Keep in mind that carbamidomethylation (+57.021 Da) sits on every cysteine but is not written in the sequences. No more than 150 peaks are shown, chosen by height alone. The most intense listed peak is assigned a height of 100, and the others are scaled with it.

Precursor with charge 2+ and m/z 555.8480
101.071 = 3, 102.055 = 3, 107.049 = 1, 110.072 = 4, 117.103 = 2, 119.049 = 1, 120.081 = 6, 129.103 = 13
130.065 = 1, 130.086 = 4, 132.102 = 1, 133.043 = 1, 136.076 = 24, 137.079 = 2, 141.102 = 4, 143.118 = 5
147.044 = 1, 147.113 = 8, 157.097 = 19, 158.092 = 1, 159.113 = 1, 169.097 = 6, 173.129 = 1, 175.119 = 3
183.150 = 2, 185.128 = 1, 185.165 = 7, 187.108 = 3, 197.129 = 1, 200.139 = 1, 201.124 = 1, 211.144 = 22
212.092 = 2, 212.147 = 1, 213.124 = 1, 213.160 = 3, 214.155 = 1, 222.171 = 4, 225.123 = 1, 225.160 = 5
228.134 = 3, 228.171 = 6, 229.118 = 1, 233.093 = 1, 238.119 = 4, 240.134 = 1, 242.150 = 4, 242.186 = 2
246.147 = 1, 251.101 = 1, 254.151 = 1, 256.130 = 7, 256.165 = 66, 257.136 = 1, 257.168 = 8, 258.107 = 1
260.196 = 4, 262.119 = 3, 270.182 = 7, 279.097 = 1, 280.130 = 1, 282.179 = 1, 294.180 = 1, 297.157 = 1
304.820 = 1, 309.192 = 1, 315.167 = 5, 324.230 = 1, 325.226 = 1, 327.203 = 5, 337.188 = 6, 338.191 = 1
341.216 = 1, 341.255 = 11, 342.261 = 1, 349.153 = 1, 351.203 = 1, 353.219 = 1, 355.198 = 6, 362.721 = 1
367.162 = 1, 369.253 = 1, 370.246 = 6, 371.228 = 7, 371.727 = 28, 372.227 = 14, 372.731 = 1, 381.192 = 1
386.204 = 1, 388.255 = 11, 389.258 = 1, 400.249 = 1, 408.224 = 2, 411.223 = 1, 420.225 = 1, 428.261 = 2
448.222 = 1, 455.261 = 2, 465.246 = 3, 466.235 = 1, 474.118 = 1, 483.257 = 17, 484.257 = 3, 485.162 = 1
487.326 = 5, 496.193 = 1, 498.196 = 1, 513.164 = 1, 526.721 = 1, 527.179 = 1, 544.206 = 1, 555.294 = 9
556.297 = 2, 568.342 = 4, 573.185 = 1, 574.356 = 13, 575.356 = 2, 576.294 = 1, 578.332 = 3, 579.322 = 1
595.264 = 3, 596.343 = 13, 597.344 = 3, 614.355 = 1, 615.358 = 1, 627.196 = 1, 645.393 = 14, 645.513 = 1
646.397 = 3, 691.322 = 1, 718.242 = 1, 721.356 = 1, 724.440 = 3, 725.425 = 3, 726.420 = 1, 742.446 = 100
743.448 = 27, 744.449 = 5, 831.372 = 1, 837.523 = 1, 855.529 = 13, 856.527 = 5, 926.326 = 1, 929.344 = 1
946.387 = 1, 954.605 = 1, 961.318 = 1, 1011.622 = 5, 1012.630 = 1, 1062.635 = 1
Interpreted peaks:
m/z 147.113: y(1) +K
m/z 260.196: y(2) +L
m/z 388.255: y(3) +Q
m/z 487.326: y(4) +V
m/z 574.356: y(5) +S
m/z 645.393: y(6) +A
m/z 742.446: y(7) +P
m/z 371.727: y(7)++
m/z 855.529: y(8) +L
m/z 954.605: y(9) +V
m/z 1011.622: y(10) +G
m/z 157.097: b(2) +VG
m/z 256.165: b(3) +V
m/z 369.253: b(4) +L
m/z 130.086: y(1)-NH3
m/z 242.186: y(2)-H2O
m/z 370.246: y(3)-H2O
m/z 371.228: y(3)-NH3
m/z 724.440: y(7)-H2O
m/z 725.425: y(7)-NH3
m/z 362.721: y(7)-H2O++
m/z 837.523: y(8)-H2O
m/z 129.103: a(2)
m/z 228.171: a(3)
m/z 341.255: a(4)
m/z 141.102: int(PA-CO)
m/z 159.113: int(SV-CO)
m/z 169.097: int(PA)
m/z 183.150: int(LP-CO)
m/z 185.165: int(VL-CO)
m/z 187.108: int(SV)
m/z 200.139: int(VQ-CO)
m/z 211.144: int(LP)
m/z 213.160: int(VL)
m/z 214.155: int(QL-CO)
m/z 228.134: int(VQ)
m/z 238.119: int(PAS-H2O)
m/z 242.150: int(QL)
m/z 256.130: int(PAS)
m/z 270.182: int(GVL)
m/z 282.179: int(LPA)
m/z 297.157: int(SVQ-H2O)
m/z 315.167: int(SVQ)
m/z 341.216: int(VQL)
m/z 355.198: int(PASV)
m/z 386.204: int(ASVQ)
m/z 483.257: int(PASVQ)
m/z 596.343: int(PASVQL)
m/z 101.071: Imm-Q
m/z 212.147: int(LP) isotope
m/z 257.136: int(PAS) isotope
m/z 257.168: b(3) isotope
m/z 342.261: a(4) isotope
m/z 372.227: y(7)++ isotope
m/z 372.731: y(7)++ 2nd isotope
m/z 389.258: y(3) isotope
m/z 484.257: int(PASVQ) isotope
m/z 575.356: y(5) isotope
m/z 597.344: int(PASVQL) isotope
m/z 646.397: y(6) isotope
m/z 743.448: y(7) isotope
m/z 744.449: y(7) 2nd isotope
m/z 856.527: y(8) isotope
m/z 1012.630: y(10) isotope
Match: VGVLPASVQLK (confident, 99%)
Calculated mass: 1109.6808 Da
Bond coverage: 10 of 10
From protein: Alcohol dehydrogenase 6 (ADH6, P28332)
Location: 293-303
Observed mass: 1109.681 Da

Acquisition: Species: Homo sapiens. Experimental condition: material: liver tissue; method: LC-MS/MS, Q Exactive HF. Fragmentation used: HCD.